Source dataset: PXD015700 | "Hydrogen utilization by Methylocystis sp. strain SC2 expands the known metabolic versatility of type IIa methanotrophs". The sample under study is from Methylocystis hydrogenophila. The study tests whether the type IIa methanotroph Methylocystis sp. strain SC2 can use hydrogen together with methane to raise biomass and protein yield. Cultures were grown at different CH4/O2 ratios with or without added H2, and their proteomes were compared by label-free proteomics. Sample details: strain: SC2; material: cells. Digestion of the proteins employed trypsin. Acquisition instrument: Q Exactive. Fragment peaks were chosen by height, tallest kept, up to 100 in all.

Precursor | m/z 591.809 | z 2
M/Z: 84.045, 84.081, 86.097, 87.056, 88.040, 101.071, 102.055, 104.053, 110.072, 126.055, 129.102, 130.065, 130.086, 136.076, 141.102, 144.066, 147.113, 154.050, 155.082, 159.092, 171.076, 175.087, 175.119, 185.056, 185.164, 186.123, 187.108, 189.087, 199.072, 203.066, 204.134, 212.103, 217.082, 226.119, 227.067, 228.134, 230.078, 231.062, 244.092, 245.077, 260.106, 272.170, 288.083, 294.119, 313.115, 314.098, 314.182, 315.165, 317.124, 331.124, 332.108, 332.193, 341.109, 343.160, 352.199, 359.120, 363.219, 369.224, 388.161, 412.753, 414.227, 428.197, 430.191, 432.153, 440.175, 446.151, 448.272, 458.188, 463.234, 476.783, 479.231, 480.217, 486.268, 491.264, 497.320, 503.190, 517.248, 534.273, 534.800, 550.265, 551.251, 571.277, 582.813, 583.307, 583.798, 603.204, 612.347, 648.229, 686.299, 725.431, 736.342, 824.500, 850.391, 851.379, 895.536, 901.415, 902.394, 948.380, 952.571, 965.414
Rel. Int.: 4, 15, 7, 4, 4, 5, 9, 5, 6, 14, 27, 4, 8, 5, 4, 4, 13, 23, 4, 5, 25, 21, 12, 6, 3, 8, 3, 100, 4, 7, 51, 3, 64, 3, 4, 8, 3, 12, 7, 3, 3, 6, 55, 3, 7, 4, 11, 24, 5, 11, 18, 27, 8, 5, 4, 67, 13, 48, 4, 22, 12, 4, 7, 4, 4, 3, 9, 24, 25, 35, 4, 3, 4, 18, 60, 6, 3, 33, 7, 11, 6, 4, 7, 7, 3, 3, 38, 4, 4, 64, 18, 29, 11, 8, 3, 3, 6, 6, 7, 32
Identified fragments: 359.12 -> b4, 725.43 -> y6, 497.32 -> y4, 369.22 -> y3, 612.35 -> y5, 824.50 -> y7, 458.19 -> b5, 412.75 -> y7 2+, 84.08 -> immonium K-NH3, 363.22 -> y6 2+, 175.12 -> y1, 331.12 -> a4, 341.11 -> b4-H2O, 86.10 -> immonium L/I, 430.19 -> a5, 244.09 -> internal-GGT(fo), 272.17 -> y2, 343.16 -> internal-GGT(fo)V, 440.18 -> b5-H2O, 352.20 -> y3-NH3, 571.28 -> b6, 88.04 -> a1, 686.30 -> b7, 230.08 -> b3
Candidate: DGGT(fo)VLDKPPR
Assignment confidence: strong, 90%
Modified residues: formylation on T4
Molecular formula: C50H83N15O18
Monoisotopic mass: 1181.6041 Da
Matched intensity: 33%
Backbone bonds with an ion: 8 of 10
Protein: Uncharacterized protein (EHO51_02130, A0A3G8M0Y0)
Observed mass: 1181.603 Da